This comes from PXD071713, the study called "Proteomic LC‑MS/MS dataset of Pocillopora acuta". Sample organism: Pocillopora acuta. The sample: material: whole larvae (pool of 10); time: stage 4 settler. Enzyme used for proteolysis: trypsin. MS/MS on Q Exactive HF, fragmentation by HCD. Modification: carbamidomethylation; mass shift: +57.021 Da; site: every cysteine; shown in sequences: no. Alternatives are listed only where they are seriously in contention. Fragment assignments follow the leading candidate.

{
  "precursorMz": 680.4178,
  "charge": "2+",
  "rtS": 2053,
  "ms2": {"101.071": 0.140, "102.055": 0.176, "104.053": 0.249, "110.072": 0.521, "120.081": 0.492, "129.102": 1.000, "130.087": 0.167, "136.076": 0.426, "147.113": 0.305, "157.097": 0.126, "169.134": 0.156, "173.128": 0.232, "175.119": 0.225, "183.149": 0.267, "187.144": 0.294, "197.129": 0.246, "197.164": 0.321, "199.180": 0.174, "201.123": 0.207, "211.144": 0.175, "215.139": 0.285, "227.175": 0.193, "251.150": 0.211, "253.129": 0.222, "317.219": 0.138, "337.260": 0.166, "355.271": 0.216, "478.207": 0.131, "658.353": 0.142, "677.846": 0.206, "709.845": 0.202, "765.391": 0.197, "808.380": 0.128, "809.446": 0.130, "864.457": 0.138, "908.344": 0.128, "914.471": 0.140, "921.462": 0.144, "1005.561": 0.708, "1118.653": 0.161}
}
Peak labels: y_1 +K (147.113), y_3 +GL (317.219), y_7 (809.446), y_9 +PV (1005.561), y_10 +L (1118.653), b_3 +KLL (355.271), y_1-18 (129.102), y_1-17 (130.087), b_3-18 (337.260), imm(Y) (136.076)
Peptide: KLLPVLYTDGLK
ID confidence: 0.90
PTMs: none; Calculated monoisotopic mass: 1358.8173 Da; Intensity explained: 35%; Backbone bonds with an ion: 5 of 11; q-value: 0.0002; From protein: Ras-related C3 botulinum toxin substrate 1 (pdam_00000553, A0A3M6TYE7); Protein positions: 133-144; Precursor neutral mass: 1358.821 Da